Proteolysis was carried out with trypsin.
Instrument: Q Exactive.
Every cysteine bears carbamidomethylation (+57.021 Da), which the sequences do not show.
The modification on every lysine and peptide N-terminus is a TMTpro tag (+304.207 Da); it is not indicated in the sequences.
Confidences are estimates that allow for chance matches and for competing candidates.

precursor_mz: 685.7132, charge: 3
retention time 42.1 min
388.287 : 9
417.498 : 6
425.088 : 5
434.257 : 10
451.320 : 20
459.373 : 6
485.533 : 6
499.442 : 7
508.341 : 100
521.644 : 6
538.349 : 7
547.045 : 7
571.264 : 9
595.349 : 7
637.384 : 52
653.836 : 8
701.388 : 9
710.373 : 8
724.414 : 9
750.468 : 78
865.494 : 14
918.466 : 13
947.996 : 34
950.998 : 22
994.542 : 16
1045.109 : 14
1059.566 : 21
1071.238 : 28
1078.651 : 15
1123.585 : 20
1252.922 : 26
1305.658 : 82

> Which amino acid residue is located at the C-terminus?
K, lysine.

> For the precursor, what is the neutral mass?
By the relation M = (m/z − 1.00728) × 3, M is 2054.118 Da.

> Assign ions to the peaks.
451.320 (y1) | 508.341 (y2) | 637.384 (y3) | 750.468 (y4) | 865.494 (y5) | 994.542 (y6) | 1123.585 (y7) | 434.257 (b1) | 1305.658 (b8) | 701.388 (b3-NH3)

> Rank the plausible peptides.
ERQITEEDLEGK
Certainty: high

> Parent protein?
U4/U6.U5 small nuclear ribonucleoprotein 27 kDa protein (SNRNP27, Q8WVK2), residues 85 to 96.

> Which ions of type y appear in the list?
y1, y2, y3, y4, y5, y6 and y7.

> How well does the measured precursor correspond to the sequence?
Calc. m/z 685.7120, error +1.8 ppm.